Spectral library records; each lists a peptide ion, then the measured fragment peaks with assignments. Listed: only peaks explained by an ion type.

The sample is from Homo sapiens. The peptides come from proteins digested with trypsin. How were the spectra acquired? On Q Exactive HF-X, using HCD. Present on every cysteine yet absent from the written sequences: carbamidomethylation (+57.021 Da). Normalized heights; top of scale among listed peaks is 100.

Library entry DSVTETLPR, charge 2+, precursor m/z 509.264
102.0549 7% (imm. E); 175.0704 16% (a2); 175.1192 13% (y1); 185.0551 7% (b2-H2O); 203.0659 18% (b2); 255.1442 17% (y2-NH3); 272.1708 20% (y2); 284.1247 28% (b3-H2O); 385.1690 7% (b4-H2O); 385.2599 8% (y3)
486.3044 45% (y4); 615.3458 39% (y5); 716.3939 100% (y6); 815.4584 18% (y7)
Probability correct: 99%

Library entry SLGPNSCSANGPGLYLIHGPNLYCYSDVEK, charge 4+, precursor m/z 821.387
110.0713 18% (imm. H); 127.0867 18% (int(GP-CO)); 129.1023 13% (y1-H2O); 133.0433 14% (imm. C(cam)); 136.0758 100% (imm. Y); 147.1131 13% (y1); 155.0816 20% (int(GP)); 173.1284 91% (a2); 201.1233 30% (b2); 212.1022 17% (int(PN))
258.1452 23% (b3); 268.1656 12% (int(LGP)); 269.1253 13% (int(GPN)); 276.1554 19% (y2); 375.2234 13% (y3); 447.2610 9% (int(GLYL)); 469.2437 11% (b5); 490.2493 12% (y4); 556.2673 10% (b6); 577.2859 11% (y5)
740.3405 33% (y6); 746.7045 32% (y19 3+); 791.3542 54% (y13 2+); 847.8997 25% (y14 2+); 900.3774 49% (y7); 904.4330 24% (y15 2+); 985.9683 70% (y16 2+); 1042.5062 17% (y17 2+); 1045.4446 12% (b11); 1063.4419 31% (y8)
1071.0182 35% (y18 2+); 1119.5668 38% (y19 2+); 1148.0577 19% (y20 2+); 1182.4669 11% (b13-NH3); 1205.0768 13% (y21 2+); 1387.6152 18% (y11); 1444.6278 36% (y12); 1581.6874 16% (y13)
Probability correct: 99%